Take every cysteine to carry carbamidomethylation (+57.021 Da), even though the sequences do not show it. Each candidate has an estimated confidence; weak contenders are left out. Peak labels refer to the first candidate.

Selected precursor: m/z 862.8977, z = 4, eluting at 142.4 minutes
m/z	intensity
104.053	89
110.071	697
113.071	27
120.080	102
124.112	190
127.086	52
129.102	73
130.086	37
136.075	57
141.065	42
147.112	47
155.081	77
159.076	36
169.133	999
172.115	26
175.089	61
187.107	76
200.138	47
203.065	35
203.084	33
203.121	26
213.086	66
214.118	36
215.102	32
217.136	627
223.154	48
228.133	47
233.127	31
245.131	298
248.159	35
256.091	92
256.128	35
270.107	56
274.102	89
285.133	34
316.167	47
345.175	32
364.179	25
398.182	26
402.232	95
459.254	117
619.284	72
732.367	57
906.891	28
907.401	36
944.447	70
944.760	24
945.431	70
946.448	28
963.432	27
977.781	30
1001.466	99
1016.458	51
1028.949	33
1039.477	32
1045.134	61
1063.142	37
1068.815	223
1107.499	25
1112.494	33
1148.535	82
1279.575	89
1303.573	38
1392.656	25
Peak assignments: y1 = 147.112, y2 = 248.159, y4 = 402.232, y5 = 459.254, y6 = 619.284, y7 = 732.367, y9 = 944.447, y10 = 1001.466, y11 = 1148.535, y12 = 1279.575, y13 = 1392.656, y20++ = 1107.499, y25+++ = 944.760, y26+++ = 977.781, y28+++ = 1045.134, y29+++ = 1068.815, y30+++ = 1112.494, b2 = 245.131, b3 = 316.167, b18++ = 1028.949, y1-H2O = 129.102, y1-NH3 = 130.086, a2 = 217.136, int(GP-CO) = 127.086, int(AS-H2O) = 141.065, int(GP) = 155.081, int(AS) = 159.076, int(MA-CO) = 175.089, int(DV-CO) = 187.107, int(NL-CO) = 200.138, int(SD) = 203.065, int(MA) = 203.084, int(PD) = 213.086, int(VN) = 214.118, int(DV) = 215.102, int(NL) = 228.133, int(ASD-H2O) = 256.091, int(PGT) = 256.128, int(GPD) = 270.107, int(ASD) = 274.102, int(FH) = 285.133, int(PYH) = 398.182, immonium M = 104.053, immonium H = 110.071, immonium F = 120.080, immonium Y = 136.075
Plausible peptides: {"LMASDVNLEDFHGETPYHIMFGPDICGPGTK": "almost certain"}
Mods: only the fixed ones; Calculated monoisotopic mass: 3447.5574 Da; Explained intensity: 71%; From protein: Calreticulin (bma-crt-1, A0A0J9XSV8); Residues: 127-157

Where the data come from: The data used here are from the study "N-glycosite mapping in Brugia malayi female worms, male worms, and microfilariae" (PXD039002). The sample derives from Brugia malayi. The sample: material: microfilariae; time: microfilariae; treatment: PNGase F deglycosylation in 18O water; extract: total tryptic peptides (no enrichment). Proteins were proteolysed with trypsin. Instrument: Q Exactive, HCD.